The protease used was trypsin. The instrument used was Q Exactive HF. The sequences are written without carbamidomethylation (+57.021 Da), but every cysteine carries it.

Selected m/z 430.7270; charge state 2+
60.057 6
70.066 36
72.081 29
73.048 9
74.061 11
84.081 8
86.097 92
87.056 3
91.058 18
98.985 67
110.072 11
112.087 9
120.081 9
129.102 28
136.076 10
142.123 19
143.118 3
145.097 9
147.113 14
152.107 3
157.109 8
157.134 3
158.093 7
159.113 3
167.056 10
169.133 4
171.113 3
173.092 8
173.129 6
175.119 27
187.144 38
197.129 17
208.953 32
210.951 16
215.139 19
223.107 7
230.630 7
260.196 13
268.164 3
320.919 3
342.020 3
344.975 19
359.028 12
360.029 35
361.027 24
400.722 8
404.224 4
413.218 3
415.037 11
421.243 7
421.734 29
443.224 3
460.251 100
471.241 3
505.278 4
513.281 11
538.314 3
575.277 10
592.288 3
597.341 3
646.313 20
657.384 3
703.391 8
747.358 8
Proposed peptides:
1) LTADPSTR (confidence 98%)
Elemental formula: C35H61N11O14
Mass error: -0.6 ppm
Intensity explained: 45%
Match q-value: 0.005
Observed mass: 859.439 Da
Matched peaks: 460.251 = y4, 86.097 = L/I immonium, 187.144 = a2, 70.066 = P immonium, 175.119 = y1, 646.313 = y6, 215.139 = b2, 197.129 = b2-H2O, 74.061 = T immonium, 575.277 = y5, 145.097 = internal-TA-CO, 112.087 = R-NH3 immonium, 157.109 = y1-H2O, 747.358 = y7, 173.092 = internal-TA, 158.093 = y1-NH3, 230.630 = y4^2+, 443.224 = y4-NH3, 268.164 = b3-H2O